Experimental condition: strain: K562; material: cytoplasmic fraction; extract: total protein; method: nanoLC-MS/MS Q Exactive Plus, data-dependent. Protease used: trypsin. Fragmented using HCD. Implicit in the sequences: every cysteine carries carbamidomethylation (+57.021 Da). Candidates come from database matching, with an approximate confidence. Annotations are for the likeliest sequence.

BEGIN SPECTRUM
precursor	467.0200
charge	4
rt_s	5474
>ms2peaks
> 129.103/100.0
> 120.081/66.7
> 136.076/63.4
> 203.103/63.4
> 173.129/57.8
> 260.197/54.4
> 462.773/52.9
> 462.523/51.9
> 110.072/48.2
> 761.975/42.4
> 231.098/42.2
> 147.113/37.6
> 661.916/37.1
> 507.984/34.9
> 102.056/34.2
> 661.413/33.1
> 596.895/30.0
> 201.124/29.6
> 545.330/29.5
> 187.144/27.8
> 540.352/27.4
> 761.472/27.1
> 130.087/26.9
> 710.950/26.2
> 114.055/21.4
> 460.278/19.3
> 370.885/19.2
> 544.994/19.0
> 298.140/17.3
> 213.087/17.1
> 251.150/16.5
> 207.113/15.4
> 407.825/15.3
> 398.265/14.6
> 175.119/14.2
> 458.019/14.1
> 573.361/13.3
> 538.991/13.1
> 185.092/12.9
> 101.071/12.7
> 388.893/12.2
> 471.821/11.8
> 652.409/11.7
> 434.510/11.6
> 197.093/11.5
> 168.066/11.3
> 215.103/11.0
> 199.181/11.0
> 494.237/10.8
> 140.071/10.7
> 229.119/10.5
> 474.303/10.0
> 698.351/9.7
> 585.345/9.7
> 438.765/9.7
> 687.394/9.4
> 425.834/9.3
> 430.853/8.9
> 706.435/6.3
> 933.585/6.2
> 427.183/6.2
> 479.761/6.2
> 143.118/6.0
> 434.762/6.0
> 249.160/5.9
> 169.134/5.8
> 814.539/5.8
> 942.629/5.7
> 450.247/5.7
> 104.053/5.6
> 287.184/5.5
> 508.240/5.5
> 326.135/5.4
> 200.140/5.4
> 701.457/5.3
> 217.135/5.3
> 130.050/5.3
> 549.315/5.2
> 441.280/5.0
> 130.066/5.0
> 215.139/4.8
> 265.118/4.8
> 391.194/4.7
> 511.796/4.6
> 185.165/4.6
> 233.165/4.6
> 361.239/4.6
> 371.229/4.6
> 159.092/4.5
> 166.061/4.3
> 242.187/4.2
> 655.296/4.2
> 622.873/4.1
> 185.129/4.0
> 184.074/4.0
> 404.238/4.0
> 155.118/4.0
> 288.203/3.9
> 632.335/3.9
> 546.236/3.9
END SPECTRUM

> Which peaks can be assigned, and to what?
129.10 y1-H2O; 260.20 y2; 462.77 precursor-NH3(4+); 462.52 precursor-H2O(4+); 110.07 imm H; 761.98 y13(2+) 13C; 147.11 y1; 661.92 y11(2+) 13C; 507.98 y13(3+); 102.06 imm E; 661.41 y11(2+); 596.90 y10(2+); 540.35 y9(2+); 761.47 y13(2+); 130.09 y1-NH3; 710.95 y12(2+); 114.06 b1; 460.28 y4; 398.27 y10(3+); 573.36 y5; 471.82 y8(2+); 652.41 y11-H2O(2+); 197.09 b2-H2O; 215.10 b2; 474.30 y12(3+); 438.77 y15(4+); 427.18 b4-H2O; 814.54 y7; 942.63 y8; 287.18 y5(2+); 326.14 b3-H2O; 701.46 y6; 441.28 y11(3+); 371.23 y3-H2O; 242.19 y2-H2O; 655.30 b6-H2O

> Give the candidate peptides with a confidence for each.
(ac)-ATETVELHKLKLAELK - 0.90